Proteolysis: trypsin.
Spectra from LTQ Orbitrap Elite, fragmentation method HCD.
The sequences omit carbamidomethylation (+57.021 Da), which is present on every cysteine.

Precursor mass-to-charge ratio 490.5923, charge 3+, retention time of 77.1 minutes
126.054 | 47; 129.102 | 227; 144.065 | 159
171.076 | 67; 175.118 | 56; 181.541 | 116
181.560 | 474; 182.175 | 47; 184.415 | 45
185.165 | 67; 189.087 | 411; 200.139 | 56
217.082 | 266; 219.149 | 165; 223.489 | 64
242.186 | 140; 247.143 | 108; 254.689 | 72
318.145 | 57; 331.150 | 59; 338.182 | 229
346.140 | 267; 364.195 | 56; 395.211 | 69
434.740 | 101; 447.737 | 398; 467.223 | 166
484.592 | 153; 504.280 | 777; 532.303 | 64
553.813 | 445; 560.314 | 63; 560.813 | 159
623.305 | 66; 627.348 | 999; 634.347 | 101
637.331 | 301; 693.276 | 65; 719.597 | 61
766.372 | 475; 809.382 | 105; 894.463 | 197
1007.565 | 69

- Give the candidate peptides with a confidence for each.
  DTFVLKEGIEYR
Estimated confidence: high, 99%

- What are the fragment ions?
  175.12 [y1], 189.09 [a2], 217.08 [b2], 219.15 [internal-FV-CO], 242.19 [internal-LK], 247.14 [internal-FV], 338.18 [y2], 346.14 [b3-H2O], 447.74 [y7²⁺], 467.22 [y3], 484.59 [p-H2O³⁺], 504.28 [y8²⁺], 553.81 [y9²⁺], 627.35 [y10²⁺], 637.33 [y5], 766.37 [y6], 894.46 [y7]

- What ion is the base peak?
  m/z 627.348, ion y10²⁺, the last 10 residues (FVLKEGIEYR), charge 2+.

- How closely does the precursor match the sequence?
  The calculated value is m/z 490.5927, and the resulting error is -0.8 ppm.

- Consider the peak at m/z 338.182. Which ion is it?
  The peak at m/z 338.182 is assigned to y2, which represents the last 2 residues (YR), charge 1+.